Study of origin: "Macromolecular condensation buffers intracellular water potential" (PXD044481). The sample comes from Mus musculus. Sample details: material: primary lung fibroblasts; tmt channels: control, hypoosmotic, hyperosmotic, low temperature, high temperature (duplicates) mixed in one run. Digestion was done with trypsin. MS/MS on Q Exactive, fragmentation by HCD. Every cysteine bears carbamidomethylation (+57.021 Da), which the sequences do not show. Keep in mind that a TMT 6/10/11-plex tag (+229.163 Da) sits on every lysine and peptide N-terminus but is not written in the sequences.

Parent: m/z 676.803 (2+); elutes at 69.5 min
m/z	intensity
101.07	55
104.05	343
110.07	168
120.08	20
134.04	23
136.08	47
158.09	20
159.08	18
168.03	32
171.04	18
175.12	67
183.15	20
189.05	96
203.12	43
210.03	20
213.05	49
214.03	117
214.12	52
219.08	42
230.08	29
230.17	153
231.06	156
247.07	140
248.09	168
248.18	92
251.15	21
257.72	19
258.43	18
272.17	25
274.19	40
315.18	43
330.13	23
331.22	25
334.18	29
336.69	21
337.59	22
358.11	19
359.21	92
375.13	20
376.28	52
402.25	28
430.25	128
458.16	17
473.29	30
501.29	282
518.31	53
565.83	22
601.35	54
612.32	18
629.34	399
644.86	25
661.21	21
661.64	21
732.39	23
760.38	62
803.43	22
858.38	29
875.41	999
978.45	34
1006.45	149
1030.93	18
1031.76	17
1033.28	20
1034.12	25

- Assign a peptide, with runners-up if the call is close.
  EAAQMDMVND
Match confidence: confident

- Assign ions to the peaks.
  Q immonium	101.07
M immonium	104.05
y1	134.04
int(VN)	214.12
int(MD-CO)	219.08
y2-H2O	230.08
tag ion	230.17
y2-NH3	231.06
int(MD)	247.07
y2	248.09
y3-NH3	330.13
a1	331.22
b1	359.21
int(QMD)	375.13
a2	402.25
b2	430.25
a3	473.29
b3	501.29
a4	601.35
b4-NH3	612.32
b4	629.34
a5	732.39
b5	760.38
b6-NH3	858.38
b6	875.41
a7	978.45
b7	1006.45

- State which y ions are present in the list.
  y1 and y2.

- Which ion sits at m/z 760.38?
  m/z 760.38 is labelled b5, which refers to the first 5 residues (EAAQM), charge 1+.